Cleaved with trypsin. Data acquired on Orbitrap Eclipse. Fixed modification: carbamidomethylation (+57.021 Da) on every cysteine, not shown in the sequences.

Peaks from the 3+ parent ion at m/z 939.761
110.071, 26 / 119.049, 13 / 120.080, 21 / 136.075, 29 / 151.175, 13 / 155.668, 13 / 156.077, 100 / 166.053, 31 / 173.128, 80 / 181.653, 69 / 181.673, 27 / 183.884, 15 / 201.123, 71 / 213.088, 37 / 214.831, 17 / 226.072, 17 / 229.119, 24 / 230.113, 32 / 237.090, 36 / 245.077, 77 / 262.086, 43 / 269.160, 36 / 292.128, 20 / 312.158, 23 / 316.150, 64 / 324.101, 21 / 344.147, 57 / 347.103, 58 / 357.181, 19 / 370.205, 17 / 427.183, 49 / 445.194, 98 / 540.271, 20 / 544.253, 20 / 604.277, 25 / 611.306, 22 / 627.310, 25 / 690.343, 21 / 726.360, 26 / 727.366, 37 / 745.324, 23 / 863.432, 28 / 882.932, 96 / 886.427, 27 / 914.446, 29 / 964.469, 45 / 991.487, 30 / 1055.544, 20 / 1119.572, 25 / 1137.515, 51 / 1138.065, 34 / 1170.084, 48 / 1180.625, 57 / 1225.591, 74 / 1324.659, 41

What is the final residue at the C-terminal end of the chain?
It is histidine (H).

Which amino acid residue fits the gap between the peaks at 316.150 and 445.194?
A difference of 129.044 is observed; it matches glutamate (E), residue mass 129.043.

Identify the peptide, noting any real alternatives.
TVDEVGECYPDVEVAYQHVDAATIH (confidence 0.99)

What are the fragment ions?
110.071 Imm-H | 136.075 Imm-Y | 156.077 y1 | 173.128 a2 | 201.123 b2 | 213.088 int. PD | 229.119 int. EV | 245.077 int. DE | 269.160 y2 | 292.128 int. YQ | 316.150 b3 | 324.101 int. CY | 344.147 int. VDE | 347.103 int. GEC | 370.205 y3 | 427.183 b4-H2O | 445.194 b4 | 544.253 b5 | 611.306 int. PDVEVA | 627.310 y6 | 727.366 y13(2+) | 863.432 y8 | 882.932 y16(2+) | 964.469 y17(2+) | 991.487 y9 | 1137.515 y20(2+) | 1225.591 y11 | 1324.659 y12

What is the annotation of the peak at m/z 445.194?
It is b4 at m/z 445.194: the first 4 residues (TVDE), charge 1+.